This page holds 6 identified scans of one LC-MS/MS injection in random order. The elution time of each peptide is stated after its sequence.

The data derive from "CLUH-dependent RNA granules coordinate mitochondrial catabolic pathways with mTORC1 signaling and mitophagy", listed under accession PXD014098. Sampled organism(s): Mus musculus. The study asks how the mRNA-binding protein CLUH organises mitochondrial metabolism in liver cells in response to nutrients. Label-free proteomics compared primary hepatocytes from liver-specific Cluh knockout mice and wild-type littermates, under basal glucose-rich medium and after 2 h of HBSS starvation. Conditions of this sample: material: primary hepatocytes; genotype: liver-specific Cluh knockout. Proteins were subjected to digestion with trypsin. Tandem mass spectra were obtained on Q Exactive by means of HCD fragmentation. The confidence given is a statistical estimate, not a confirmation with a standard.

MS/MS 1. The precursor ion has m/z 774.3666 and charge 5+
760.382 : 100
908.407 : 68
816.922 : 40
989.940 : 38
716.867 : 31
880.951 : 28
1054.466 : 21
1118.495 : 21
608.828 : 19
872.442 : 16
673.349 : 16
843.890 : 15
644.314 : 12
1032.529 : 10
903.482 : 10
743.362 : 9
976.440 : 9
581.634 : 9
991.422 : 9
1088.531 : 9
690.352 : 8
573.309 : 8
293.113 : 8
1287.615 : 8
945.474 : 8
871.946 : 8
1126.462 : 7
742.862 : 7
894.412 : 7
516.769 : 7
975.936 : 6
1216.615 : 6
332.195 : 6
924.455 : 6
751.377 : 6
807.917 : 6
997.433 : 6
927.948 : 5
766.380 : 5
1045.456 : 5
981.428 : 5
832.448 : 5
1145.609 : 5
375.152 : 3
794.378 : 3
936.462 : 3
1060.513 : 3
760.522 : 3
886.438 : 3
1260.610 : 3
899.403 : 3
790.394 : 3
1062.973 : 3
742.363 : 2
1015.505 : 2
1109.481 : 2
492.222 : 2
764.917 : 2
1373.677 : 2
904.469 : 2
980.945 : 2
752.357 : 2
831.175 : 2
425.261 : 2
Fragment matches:
332.195 y3 +ANK
492.222 y4 +C[Carbamidomethyl]
832.448 y7 +ARI
903.482 y8 +A
1032.529 y9 +E
516.769 y9^2
1145.609 y10 +L
573.309 y10^2
608.828 y11^2 +A
673.349 y12^2 +E
716.867 y13^2 +S
760.382 y14^2 +S
816.922 y15^2 +L
880.951 y16^2 +Q
945.474 y17^2 +E
690.352 b6
1060.513 b9 +PLC[Carbamidomethyl]
742.862 b13^2
843.890 b15^2 +SD
908.407 b16^2 +E
989.940 b17^2 +Y
1054.466 b18^2 +E
1118.495 b19^2 +Q
1015.505 y9-17
751.377 y14-18^2
807.917 y15-18^2
871.946 y16-18^2
872.442 y16-17^2
936.462 y17-18^2
899.403 b16-18^2
980.945 b17-18^2
981.428 b17-17^2
1045.456 b18-18^2
1109.481 b19-18^2
293.113 internal EY
375.152 internal SSEA
743.362 b13^2+i
Proposed peptide: AKVDEFPLC[Carbamidomethyl]GHMVSDEYEQLSSEALEAARIC[Carbamidomethyl]ANK - 0.99
Recorded at 186.2 min

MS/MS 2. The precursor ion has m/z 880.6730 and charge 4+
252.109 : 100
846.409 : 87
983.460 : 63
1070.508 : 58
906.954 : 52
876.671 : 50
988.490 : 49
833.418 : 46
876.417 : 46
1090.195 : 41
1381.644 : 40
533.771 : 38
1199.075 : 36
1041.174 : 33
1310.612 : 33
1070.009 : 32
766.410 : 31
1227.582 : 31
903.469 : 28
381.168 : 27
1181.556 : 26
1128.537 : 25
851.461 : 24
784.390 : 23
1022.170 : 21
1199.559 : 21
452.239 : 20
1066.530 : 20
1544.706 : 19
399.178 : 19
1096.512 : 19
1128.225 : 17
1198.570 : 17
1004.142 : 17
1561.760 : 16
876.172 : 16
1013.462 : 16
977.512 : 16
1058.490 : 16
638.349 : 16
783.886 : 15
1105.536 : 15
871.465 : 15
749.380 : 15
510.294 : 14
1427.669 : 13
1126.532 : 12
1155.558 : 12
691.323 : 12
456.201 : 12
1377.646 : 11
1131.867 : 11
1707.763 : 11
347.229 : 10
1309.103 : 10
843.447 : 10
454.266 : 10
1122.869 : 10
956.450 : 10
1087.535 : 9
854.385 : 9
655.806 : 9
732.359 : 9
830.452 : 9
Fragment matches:
347.229 y3 +LSK
510.294 y4 +Y
638.349 y5 +Q
766.410 y6 +Q
903.469 y7 +H
452.239 y7^2
1066.530 y8 +Y
533.771 y8^2
1181.556 y9 +D
1310.612 y10 +E
655.806 y10^2
1381.644 y11 +A
691.323 y11^2
1544.706 y12 +Y
1707.763 y13 +Y
854.385 y13^2
846.409 y20^3
1427.669 y23^2 +TTD
1022.170 y25^3 +PI
1041.174 y26^3 +G
1090.195 y27^3 +F
252.109 b2 +HN
399.178 b3 +F
456.201 b4 +G
983.460 b9
783.886 b14^2
833.418 b15^2 +V
906.954 b16^2 +F
988.490 b17^2 +Y
1070.009 b18^2 +Y
1105.536 b19^2 +A
1227.582 b21^2 +ED
1309.103 b22^2 +Y
1377.646 b23^2 +H
1004.142 b25^3 +QQ
1058.490 b26^3 +Y
381.168 b3-18
749.380 b7-18
876.172 p-18^4
876.417 p-17^4
784.390 b14^2+i
876.671 p-17^4+i
1070.508 b18^2+i
Proposed peptide: HNFGPITTDIREGQVFYYAEDYHQQYLSK - 0.99
Recorded at 151.4 min

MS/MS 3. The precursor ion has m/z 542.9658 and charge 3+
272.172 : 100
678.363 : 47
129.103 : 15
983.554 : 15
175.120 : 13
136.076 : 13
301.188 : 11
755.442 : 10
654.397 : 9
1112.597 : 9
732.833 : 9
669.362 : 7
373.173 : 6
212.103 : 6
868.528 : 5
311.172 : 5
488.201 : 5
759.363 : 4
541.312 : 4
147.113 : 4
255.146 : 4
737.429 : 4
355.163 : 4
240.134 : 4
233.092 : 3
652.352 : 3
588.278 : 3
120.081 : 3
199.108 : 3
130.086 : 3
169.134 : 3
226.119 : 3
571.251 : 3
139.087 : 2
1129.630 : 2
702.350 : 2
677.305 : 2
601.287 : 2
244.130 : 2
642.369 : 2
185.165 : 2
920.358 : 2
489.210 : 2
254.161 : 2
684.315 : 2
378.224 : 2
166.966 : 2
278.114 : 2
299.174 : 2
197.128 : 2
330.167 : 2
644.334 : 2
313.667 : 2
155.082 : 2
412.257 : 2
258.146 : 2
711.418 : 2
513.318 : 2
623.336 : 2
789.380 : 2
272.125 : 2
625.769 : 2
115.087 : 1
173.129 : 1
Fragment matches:
175.120 y1 +R
272.172 y2 +P
644.334 y5 +EKD
759.363 y6 +D
541.312 b5
654.397 b6 +L
755.442 b7 +T
378.224 b7^2
868.528 b8 +L
983.554 b9 +D
1112.597 b10 +E
678.363 b12^2 +KD
254.161 y2-18
255.146 y2-17
313.667 y5-18^2
737.429 b7-18
669.362 b12-18^2
115.087 a2
513.318 a5
240.134 internal EK-18
244.130 internal KD
258.146 internal EK
330.167 internal TLD
355.163 internal DEK-18
373.173 internal DEK
488.201 internal DEKD
Proposed peptide: AARELLTLDEKDPR - 0.99
Recorded at 72.5 min

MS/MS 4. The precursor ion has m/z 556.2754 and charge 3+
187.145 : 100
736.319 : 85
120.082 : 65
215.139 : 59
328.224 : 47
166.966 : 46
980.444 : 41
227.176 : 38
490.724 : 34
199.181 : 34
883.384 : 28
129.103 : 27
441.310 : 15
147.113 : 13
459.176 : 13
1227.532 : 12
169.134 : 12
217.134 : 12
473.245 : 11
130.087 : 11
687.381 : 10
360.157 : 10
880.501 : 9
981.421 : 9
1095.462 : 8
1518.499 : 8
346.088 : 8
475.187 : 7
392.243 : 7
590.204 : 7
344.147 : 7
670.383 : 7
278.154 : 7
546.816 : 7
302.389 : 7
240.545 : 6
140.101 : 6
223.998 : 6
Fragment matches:
147.113 y1 +K
278.154 y2 +M
736.319 y6
883.384 y7 +F
980.444 y8 +P
490.724 y8^2
1095.462 y9 +D
215.139 b2 +TI
328.224 b3 +I
441.310 b4 +L
687.381 b6 +MD
129.103 y1-18
130.087 y1-17
187.145 a2
199.181 internal II-28
227.176 internal II
344.147 internal DDL
346.088 internal DDD
360.157 internal DPF
459.176 internal DDDL
473.245 internal ILMD
475.187 internal DPFD
120.082 Imm-F
Proposed peptide: TIILMDPFDDDLMK - 0.99
Recorded at 209.8 min

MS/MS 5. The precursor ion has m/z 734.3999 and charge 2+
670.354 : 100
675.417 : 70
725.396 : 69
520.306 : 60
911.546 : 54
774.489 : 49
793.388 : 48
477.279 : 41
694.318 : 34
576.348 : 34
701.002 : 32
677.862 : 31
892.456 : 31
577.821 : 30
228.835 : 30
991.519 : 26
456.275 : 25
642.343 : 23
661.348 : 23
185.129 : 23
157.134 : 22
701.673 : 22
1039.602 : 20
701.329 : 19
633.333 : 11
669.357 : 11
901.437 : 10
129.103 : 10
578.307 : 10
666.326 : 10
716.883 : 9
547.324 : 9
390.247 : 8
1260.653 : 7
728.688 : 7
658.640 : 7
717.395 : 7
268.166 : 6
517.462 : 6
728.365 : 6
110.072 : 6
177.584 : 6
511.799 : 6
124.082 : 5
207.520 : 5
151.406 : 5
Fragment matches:
390.247 y3 +SRK
477.279 y4 +S
576.348 y5 +V
675.417 y6 +V
774.489 y7 +V
911.546 y8 +H
456.275 y8^2
1039.602 y10 +GA
520.306 y10^2
577.821 y11^2 +D
642.343 y12^2 +E
677.862 y13^2 +A
185.129 b2 +LA
694.318 b7
793.388 b8 +V
892.456 b9 +V
991.519 b10 +V
661.348 b13^2 +SSR
129.103 y1-18
511.799 y10-17^2
633.333 y12-18^2
157.134 a2
666.326 a7
725.396 p-18^2
110.072 Imm-H
Proposed peptide: LAEDGAHVVVSSRK - 0.99
Recorded at 37.9 min

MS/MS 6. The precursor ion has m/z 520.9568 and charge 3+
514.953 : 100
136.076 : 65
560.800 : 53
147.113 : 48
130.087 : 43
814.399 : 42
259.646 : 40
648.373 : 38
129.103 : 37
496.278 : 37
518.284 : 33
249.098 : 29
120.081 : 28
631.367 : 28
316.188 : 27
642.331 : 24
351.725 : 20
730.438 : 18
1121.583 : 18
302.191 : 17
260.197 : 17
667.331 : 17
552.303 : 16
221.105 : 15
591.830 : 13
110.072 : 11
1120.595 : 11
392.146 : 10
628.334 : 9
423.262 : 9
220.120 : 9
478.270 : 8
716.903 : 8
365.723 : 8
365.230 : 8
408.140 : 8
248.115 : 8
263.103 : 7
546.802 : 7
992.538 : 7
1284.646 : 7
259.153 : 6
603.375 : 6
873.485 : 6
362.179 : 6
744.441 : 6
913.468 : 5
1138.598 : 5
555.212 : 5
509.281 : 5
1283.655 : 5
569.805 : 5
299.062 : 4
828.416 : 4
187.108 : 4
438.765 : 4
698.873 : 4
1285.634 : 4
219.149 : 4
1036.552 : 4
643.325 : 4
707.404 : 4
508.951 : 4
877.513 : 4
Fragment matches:
147.113 y1 +K
260.197 y2 +L
423.262 y3 +Y
552.303 y4 +E
667.331 y5 +D
814.399 y6 +F
913.468 y7 +V
591.830 y9^2 +RL
648.373 y10^2 +L
716.903 y11^2 +H
478.270 y11^3
1138.598 b9
569.805 b9^2
129.103 y1-18
130.087 y1-17
248.115 b2-18
249.098 b2-17
362.179 b3-17
518.284 b4-17
259.153 b4-18^2
259.646 b4-17^2
631.367 b5-17
316.188 b5-17^2
730.438 b6-17
365.230 b6-18^2
365.723 b6-17^2
877.513 b7-17
438.765 b7-18^2
992.538 b8-17
496.278 b8-18^2
1120.595 b9-18
1121.583 b9-17
560.800 b9-18^2
1283.655 b10-18
1284.646 b10-17
642.331 b10-18^2
698.873 b11-18^2
514.953 p-18^3
263.103 internal FD
392.146 internal FDE
408.140 internal DEY
555.212 internal FDEY
110.072 Imm-H
120.081 Imm-F
136.076 Imm-Y
Proposed peptide: QHLRLVFDEYLK - 0.99
Recorded at 125.3 min